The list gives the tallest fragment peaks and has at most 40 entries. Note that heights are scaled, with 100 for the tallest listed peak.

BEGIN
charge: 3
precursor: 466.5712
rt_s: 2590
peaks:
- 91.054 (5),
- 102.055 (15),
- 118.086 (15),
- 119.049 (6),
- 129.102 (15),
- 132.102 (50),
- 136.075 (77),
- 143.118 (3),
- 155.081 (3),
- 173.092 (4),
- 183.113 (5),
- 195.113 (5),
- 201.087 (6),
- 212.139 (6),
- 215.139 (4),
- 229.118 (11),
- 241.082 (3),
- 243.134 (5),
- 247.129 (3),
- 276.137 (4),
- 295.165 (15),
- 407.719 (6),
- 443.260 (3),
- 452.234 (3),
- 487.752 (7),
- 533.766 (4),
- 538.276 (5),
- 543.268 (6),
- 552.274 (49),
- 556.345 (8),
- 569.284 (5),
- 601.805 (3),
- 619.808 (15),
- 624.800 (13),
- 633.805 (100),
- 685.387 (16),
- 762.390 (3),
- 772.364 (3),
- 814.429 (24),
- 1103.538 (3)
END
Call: KM[Oxidation]KQELEAEYL
Estimated confidence: almost certain, 99%
Calculated mass: 1396.6908 Da; Matched intensity: 68%; Bond coverage: 5 of 10; Observed mass: 1396.692 Da
Ion assignments:
633.81	b10++
136.08	Y immonium
132.10	y1
552.27	b9++
102.06	E immonium
295.17	y2
624.80	b10-H2O++
487.75	b8++
543.27	b9-H2O++
212.14	b2-CH4SO
201.09	internal-EA
243.13	internal-EL
215.14	internal-EL-CO
276.14	b2
173.09	internal-EA-CO
452.23	b7++
1103.54	b9

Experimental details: Sample source (organism): Homo sapiens. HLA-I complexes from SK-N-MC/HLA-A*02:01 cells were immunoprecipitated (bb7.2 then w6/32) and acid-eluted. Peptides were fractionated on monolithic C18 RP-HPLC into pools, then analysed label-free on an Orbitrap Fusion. The experiment did not involve protease digestion of the sample. Instrument: Orbitrap Fusion, HCD.